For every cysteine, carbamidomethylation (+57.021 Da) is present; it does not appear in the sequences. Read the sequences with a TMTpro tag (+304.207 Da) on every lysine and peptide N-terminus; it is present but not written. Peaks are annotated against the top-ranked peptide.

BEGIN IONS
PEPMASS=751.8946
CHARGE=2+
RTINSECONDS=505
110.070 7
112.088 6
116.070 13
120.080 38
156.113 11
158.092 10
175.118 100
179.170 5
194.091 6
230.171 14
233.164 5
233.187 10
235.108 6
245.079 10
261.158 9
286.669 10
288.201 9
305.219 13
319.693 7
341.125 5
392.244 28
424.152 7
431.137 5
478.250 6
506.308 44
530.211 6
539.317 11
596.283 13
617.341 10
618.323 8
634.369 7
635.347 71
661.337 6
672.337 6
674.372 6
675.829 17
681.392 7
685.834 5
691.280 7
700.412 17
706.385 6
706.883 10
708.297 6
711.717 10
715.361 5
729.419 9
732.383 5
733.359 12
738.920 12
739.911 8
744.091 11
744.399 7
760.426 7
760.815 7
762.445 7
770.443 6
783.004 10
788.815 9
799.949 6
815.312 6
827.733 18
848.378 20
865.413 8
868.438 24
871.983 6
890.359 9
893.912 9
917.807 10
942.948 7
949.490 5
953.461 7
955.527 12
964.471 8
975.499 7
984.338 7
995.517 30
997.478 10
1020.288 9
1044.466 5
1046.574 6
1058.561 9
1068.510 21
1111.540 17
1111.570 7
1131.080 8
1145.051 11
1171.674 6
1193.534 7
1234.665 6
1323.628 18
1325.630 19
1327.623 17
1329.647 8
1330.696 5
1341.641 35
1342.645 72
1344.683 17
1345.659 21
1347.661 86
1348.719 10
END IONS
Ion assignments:
175.118,y1
288.201,y2
506.308,y4
635.347,y5
865.413,y7
964.471,y8
1111.540,y9
392.244,b1
539.317,b2
868.438,b5
997.478,b6
1068.510,b7
158.092,y1-NH3
617.341,y5-H2O
618.323,y5-NH3
733.359,y6-NH3
848.378,y7-NH3
431.137,int(DDEA)
112.088,immonium R-NH3
120.080,immonium F
Assignment: SFVDDEAFIR - high
Modifications: only the fixed ones
Molecular formula: C62[13C]7H104N14[15N]2O21
Protein match: Glycogen phosphorylase, muscle form (PYGM, P11217)
Taxon: Homo sapiens
Measured neutral mass: 1501.775 Da
Peptide ends: one end was not made by the enzyme
Order not fixed by the main ion series: none

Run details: The analysed material came from Homo sapiens. Recorded for this sample: run type: fraction series; material: spinal cord tissue; extract: high-pH reversed-phase peptide fraction; fraction: 57. The proteins underwent trypsin digestion. Peptides were fragmented with HCD and the spectra were recorded on Orbitrap Astral.